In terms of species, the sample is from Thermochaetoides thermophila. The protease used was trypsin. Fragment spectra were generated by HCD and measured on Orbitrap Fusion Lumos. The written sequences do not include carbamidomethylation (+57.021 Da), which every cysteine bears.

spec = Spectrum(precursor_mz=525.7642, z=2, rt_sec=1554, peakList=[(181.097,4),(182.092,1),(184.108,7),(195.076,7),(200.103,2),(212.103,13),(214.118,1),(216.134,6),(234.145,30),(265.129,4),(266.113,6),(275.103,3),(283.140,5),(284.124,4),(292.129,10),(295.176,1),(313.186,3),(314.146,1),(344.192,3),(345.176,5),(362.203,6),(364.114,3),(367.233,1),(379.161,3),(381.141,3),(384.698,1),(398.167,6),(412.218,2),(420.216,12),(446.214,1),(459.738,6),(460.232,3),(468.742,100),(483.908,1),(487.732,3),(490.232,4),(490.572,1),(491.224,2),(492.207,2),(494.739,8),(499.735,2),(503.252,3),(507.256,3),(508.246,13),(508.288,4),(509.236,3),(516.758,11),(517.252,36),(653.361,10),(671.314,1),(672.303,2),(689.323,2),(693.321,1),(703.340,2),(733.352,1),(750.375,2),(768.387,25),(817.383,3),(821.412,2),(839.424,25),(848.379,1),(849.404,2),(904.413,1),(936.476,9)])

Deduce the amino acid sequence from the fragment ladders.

Charge 2+ and m/z 525.7642 put the neutral mass of the precursor at 1049.514 Da.

y series read C-terminus first; origin at water plus a proton (19.018):
y2 234.145: +215.127 = a gap that could be K + S
y3 362.203: +128.058 = Q
y5 653.361: +291.158 = a gap that could be K + Y
y6 768.387: +115.026 = D
y7 839.424: +71.037 = A
y8 936.476: +97.052 = P
The gap from the last y ion to the whole peptide (MH+) is 114.05, which corresponds to N

For the b series, read from the N-terminus and start from a proton (1.007):
b2 212.103: +211.096 = a gap that could be N + P
b3 283.140: +71.037 = A
b4 398.167: +115.027 = D
b6 689.323: +291.156 = a gap that could be K + Y
b7 817.383: +128.060 = Q
b8 904.413: +87.030 = S
Interval from the last b ion to the full peptide (MH+ less H2O): 128.10 = K

Result: NPAD[gap 291.156]QSK, incomplete where a mass is shown.

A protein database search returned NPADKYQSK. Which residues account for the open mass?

KY accounts for the 291.156 gap (calc. 291.158).
The whole peptide comes to 1049.514 Da, against 1049.514 measured.

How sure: 99%
Peaks accounted for: {"a2+": 184.108, "b2-NH3+": 195.076, "b2+": 212.103, "y2-H2O+": 216.134, "y2+": 234.145, "b3-H2O+": 265.129, "b3-NH3+": 266.113, "b3+": 283.140, "int. PAD": 284.124, "int. YQ": 292.129, "y3-H2O+": 344.192, "y3-NH3+": 345.176, "y3+": 362.203, "int. YQS": 379.161, "b4-NH3+": 381.141, "y6++": 384.698, "b4+": 398.167, "int. PADK": 412.218, "y7++": 420.216, "y8-H2O++": 459.738, "y8-NH3++": 460.232, "y8++": 468.742, "y4-H2O+": 507.256, "b5-H2O+": 508.246, "b5-NH3+": 509.236, "p-H2O++": 516.758, "p-NH3++": 517.252, "y5+": 653.361, "b6-H2O+": 671.314, "b6-NH3+": 672.303, "b6+": 689.323, "int. PADKYQ": 703.340, "y6-H2O+": 750.375, "y6+": 768.387, "b7+": 817.383, "y7-H2O+": 821.412, "y7+": 839.424, "b8+": 904.413, "y8+": 936.476}